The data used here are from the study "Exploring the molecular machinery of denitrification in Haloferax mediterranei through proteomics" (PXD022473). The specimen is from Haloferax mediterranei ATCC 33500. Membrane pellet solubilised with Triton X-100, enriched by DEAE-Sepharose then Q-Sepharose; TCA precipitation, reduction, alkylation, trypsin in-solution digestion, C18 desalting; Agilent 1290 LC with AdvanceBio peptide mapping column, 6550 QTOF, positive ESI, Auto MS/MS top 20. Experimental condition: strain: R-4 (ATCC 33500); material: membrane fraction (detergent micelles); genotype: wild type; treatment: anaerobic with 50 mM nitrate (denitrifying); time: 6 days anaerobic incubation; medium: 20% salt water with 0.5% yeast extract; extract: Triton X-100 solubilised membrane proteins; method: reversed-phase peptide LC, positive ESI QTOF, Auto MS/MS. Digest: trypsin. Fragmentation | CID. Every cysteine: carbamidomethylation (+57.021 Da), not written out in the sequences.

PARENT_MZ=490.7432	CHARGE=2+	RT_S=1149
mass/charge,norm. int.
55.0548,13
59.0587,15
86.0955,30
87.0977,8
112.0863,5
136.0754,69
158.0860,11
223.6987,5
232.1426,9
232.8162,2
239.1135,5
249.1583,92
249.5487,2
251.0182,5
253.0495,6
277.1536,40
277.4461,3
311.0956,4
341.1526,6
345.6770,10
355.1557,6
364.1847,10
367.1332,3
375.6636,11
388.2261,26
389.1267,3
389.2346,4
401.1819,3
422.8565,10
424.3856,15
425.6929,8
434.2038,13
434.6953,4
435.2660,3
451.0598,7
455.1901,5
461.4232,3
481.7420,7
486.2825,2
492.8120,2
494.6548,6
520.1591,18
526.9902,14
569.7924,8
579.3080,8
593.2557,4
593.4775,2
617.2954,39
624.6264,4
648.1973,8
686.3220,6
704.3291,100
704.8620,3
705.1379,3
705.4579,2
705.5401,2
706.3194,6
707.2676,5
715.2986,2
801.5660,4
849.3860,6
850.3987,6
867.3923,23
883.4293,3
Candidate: LYSNDGVGR (very strong)
PTMs: none; Chemical formula: C41H65N13O15; Monoisotopic mass: 979.4723 Da; Cleavages seen: 5 of 8; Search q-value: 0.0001; Protein's organism: Haloferax mediterranei; Observed mass: 979.472 Da; Order not fixed by the main ion series: N4-D5, G6-V7, G8-R9
Peak annotations: 86.0955 Imm-L/I, 112.0863 Imm-R-NH3, 136.0754 Imm-Y, 232.1426 y2, 249.1583 a2, 277.1536 b2, 364.1847 b3, 388.2261 y4, 425.6929 y8-NH3++, 434.2038 y8++, 481.7420 precursor-H2O++, 593.2557 b5, 617.2954 y6, 686.3220 y7-H2O, 704.3291 y7, 849.3860 y8-H2O, 867.3923 y8